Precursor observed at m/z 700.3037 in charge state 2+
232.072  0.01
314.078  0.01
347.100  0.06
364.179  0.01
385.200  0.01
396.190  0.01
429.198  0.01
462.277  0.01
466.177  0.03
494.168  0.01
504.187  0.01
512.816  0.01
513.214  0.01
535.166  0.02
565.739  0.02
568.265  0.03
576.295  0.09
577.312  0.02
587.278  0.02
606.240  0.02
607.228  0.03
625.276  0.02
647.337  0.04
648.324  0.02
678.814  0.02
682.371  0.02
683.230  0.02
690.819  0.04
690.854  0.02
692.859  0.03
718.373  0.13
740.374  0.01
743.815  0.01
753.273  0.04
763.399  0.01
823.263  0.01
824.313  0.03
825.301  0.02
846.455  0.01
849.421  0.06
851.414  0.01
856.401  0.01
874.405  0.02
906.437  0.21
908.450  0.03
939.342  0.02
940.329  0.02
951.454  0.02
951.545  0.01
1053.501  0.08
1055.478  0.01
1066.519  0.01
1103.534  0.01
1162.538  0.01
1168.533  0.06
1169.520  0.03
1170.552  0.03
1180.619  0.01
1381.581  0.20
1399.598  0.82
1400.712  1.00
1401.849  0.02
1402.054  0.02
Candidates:
- C[Carbamidomethyl]ADFGMAADK[Lactyl]NK (prob. 0.85)
Modifications: carbamidomethylation on C1 and lactylation on K10; Chemical formula: C57H90N16O21S2; Mass error: +1.5 ppm; Backbone bonds with an ion: 8 of 11; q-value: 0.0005
Assigned peaks: 1399.60 (precursor); 906.44 (y8); 718.37 (y6); 576.30 (y4); 1053.50 (y9); 1168.53 (y10); 849.42 (y7); 347.10 (b3); 647.34 (y5); 753.27 (b7); 466.18 (a4); 824.31 (b8); 939.34 (b9); 494.17 (b4); 232.07 (b2)

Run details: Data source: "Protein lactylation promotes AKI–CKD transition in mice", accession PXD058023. Source species: Mus musculus. Conditions of this sample: material: kidney. Proteins were subjected to digestion with trypsin. The instrument was timsTOF Pro. These are deconvoluted peaks, so an ion of higher charge, the precursor included, can appear at its 1+ m/z.